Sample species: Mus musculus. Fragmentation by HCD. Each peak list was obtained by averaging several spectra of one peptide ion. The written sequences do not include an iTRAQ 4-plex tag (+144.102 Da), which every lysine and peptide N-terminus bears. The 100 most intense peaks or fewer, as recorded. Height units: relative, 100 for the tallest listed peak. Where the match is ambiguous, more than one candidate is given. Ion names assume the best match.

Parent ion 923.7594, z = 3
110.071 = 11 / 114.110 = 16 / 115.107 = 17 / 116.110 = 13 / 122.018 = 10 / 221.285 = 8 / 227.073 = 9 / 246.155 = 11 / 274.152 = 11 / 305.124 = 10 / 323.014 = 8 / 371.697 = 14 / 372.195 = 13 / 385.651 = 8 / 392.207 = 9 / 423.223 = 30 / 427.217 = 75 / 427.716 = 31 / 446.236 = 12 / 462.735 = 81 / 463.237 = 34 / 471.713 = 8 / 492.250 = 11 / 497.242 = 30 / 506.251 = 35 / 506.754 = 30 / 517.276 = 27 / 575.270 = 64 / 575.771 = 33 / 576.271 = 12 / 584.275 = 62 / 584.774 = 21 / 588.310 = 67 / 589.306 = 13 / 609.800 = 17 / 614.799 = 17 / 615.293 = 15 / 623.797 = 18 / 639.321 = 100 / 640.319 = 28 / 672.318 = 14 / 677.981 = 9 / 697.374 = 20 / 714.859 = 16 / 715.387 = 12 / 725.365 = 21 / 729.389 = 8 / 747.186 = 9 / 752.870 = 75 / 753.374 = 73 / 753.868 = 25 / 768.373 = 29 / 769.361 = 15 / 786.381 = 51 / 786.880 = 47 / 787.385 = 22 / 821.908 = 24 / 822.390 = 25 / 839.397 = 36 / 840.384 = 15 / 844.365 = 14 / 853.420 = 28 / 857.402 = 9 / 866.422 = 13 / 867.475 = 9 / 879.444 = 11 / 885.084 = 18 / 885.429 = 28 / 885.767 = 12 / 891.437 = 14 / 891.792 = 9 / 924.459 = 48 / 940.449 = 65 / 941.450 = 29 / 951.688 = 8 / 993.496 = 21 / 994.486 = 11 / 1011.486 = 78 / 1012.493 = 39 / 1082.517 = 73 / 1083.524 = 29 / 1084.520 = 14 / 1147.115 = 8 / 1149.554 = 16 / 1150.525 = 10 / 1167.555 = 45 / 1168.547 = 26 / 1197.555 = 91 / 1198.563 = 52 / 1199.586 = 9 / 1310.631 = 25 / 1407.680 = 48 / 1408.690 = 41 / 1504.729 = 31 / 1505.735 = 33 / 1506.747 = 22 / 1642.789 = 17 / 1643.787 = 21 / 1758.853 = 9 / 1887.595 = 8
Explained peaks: 639.321 y(5), 768.373 y(6), 839.397 y(7), 940.449 y(8), 1011.486 y(9), 506.251 y(9)^2, 1082.517 y(10), 1197.555 y(11), 1310.631 y(12), 1407.680 y(13), 1504.729 y(14), 752.870 y(14)^2, 274.152 b(1), 446.236 b(3), 517.276 b(4), 588.310 b(5), 725.365 b(6), 853.420 b(7), 427.217 b(7)^2, 462.735 b(8)^2, 844.365 b(15)^2, 822.390 y(7)-17, 1199.586 y(24)-98^2, 993.496 b(9)-98, 497.242 b(9)-98^2, 1167.555 b(11)-98, 584.275 b(11)-98^2, 866.422 b(17)-98^2, 246.155 a(1), 697.374 a(6), 423.223 internal PPID, 110.071 Imm-H, 114.110 tag reporter, 115.107 tag reporter, 116.110 tag reporter, 427.716 b(7)^2 M+1, 463.237 b(8)^2 M+1, 506.754 y(9)^2 M+1, 584.774 b(11)-98^2 M+1, 589.306 b(5) M+1, 640.319 y(5) M+1, 753.374 y(14)^2 M+1, 753.868 y(14)^2 M+2, 941.450 y(8) M+1, 994.486 b(9)-98 M+1, 1012.493 y(9) M+1, 1083.524 y(10) M+1, 1084.520 y(10) M+2, 1168.547 b(11)-98 M+1, 1198.563 y(11) M+1, 1408.690 y(13) M+1, 1505.735 y(14) M+1, 1506.747 y(14) M+2
ID: ETAAAHQAS(+79.97)SSPPIDAATAEPYGFR
How sure: 65%
Could also be: ETAAAHQASSS(+79.97)PPIDAATAEPYGFR, probability 25%; ETAAAHQASS(+79.97)SPPIDAATAEPYGFR, probability 5%
Positional isomers that this scan does not fully resolve.
Protein's organism: Mus musculus